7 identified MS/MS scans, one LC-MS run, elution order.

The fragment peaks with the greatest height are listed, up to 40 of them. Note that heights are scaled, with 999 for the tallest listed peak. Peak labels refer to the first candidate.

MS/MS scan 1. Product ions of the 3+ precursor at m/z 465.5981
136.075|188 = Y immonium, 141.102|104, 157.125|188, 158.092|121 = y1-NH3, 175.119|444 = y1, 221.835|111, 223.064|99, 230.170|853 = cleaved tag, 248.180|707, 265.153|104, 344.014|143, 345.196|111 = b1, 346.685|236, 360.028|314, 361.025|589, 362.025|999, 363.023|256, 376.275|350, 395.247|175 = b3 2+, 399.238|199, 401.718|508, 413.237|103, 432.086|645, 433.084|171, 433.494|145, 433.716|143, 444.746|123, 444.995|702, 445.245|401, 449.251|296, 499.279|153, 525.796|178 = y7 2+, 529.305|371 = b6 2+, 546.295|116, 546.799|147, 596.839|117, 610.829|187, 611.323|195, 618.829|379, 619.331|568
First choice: [+229.1629]-DK[+229.1629]SPGNYR (strong, 90%)
PTMs: a TMT 6/10/11-plex tag on the N-terminus and a TMT 6/10/11-plex tag on K2; Molecular formula: C55[13C]8H101N15[15N]2O18; Share of listed intensity explained: 20%

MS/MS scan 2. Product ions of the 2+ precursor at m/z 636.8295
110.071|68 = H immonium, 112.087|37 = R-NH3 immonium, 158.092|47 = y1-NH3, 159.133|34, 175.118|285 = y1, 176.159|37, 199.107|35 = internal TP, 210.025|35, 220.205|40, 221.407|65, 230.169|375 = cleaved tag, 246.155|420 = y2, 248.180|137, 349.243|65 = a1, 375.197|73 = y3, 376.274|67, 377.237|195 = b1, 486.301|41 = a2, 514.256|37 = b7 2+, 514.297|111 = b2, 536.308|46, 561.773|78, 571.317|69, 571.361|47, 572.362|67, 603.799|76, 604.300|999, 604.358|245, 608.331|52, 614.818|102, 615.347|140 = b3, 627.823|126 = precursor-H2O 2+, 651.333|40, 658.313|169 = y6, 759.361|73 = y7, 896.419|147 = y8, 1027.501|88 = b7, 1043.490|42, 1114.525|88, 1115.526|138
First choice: [+229.1629]-FHTPGEEAR (very strong, 99%)
PTMs: a TMT 6/10/11-plex tag on the N-terminus; Molecular formula: C53[13C]4H86N15[15N]O17; Share of listed intensity explained: 50%

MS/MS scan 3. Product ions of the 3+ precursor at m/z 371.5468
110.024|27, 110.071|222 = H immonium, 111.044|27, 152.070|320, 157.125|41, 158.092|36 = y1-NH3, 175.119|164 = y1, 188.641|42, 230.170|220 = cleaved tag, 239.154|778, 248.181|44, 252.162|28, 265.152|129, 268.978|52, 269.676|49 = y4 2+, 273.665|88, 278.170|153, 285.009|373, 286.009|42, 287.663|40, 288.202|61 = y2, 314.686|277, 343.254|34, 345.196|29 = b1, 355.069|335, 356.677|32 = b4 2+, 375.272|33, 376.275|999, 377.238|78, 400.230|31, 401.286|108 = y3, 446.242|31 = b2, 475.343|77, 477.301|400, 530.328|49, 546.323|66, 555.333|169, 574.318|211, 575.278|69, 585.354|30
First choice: [+229.1629]-DTEHLLR (strong, 90%)
PTMs: a TMT 6/10/11-plex tag on the N-terminus; Molecular formula: C45[13C]4H82N13[15N]O15; Share of listed intensity explained: 16%

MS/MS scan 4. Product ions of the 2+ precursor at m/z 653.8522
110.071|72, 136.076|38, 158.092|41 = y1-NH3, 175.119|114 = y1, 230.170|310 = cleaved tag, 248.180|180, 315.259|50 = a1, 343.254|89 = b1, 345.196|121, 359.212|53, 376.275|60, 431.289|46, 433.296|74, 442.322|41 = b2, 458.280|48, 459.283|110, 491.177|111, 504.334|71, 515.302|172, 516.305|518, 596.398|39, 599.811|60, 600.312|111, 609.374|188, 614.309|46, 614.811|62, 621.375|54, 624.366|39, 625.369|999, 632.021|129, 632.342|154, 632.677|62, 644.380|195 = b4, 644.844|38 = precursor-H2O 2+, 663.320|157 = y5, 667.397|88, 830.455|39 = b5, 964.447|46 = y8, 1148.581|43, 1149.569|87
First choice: [+229.1629]-IVSDWQSSR (very strong, 99%)
PTMs: a TMT 6/10/11-plex tag on the N-terminus; Molecular formula: C54[13C]4H92N15[15N]O18; Share of listed intensity explained: 23%

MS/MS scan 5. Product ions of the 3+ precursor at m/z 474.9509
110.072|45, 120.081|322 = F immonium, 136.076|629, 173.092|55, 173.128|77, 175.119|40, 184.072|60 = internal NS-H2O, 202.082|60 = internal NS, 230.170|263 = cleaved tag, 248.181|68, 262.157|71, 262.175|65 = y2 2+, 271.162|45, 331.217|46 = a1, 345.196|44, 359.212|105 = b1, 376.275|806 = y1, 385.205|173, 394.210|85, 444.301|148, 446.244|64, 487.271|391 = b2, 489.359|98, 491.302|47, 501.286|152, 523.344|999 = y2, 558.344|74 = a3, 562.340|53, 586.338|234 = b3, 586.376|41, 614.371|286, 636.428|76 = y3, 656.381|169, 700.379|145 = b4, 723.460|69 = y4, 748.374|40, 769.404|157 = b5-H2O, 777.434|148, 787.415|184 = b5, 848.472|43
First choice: [+229.1629]-EQVNSLFK[+229.1629] (very strong, 99%)
PTMs: a TMT 6/10/11-plex tag on the N-terminus and a TMT 6/10/11-plex tag on K8; Molecular formula: C59[13C]8H109N13[15N]2O18; Share of listed intensity explained: 61%

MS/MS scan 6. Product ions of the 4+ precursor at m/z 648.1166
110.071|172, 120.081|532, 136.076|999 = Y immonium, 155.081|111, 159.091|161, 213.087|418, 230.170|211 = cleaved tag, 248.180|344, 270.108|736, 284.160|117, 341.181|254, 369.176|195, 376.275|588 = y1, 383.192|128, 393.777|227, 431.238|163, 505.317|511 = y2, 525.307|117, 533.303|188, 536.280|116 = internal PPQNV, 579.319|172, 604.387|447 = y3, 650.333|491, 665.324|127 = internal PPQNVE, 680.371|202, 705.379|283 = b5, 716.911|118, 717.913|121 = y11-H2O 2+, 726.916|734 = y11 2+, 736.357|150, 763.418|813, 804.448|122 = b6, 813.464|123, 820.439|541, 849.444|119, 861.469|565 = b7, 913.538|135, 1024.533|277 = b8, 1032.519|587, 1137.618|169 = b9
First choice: [+229.1629]-VTGSMVGYLPPQNVEAIVEK[+229.1629] (strong, 90%)
PTMs: a TMT 6/10/11-plex tag on the N-terminus and a TMT 6/10/11-plex tag on K20; Molecular formula: C111[13C]8H195N25[15N]2O34S; Share of listed intensity explained: 42%

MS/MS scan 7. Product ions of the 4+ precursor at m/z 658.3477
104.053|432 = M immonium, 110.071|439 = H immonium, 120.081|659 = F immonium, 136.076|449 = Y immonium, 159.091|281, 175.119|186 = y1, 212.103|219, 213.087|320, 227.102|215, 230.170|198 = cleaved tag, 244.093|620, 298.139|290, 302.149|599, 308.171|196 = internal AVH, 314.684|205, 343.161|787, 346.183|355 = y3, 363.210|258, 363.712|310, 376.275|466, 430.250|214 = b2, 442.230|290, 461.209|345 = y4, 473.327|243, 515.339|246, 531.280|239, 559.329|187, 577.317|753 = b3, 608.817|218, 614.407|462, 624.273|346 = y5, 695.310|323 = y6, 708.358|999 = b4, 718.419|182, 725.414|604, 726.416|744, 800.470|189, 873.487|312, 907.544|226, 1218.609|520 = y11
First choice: [+229.1629]-AEFMLGNIAVHPLALEAYDNGR (strong, 90%)
PTMs: a TMT 6/10/11-plex tag on the N-terminus; Molecular formula: C115[13C]4H185N30[15N]O34S; Share of listed intensity explained: 42%

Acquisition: Sample from Oceanidesulfovibrio marinus. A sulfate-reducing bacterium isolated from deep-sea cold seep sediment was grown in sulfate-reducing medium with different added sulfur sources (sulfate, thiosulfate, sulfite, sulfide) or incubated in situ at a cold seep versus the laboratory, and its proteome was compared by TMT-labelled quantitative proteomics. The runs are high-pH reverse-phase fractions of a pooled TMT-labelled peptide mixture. Sample conditions: run type: fraction series; strain: CS1; material: cells. The proteins underwent trypsin digestion. The instrument in this experiment was Q Exactive Plus; ions were fragmented by HCD.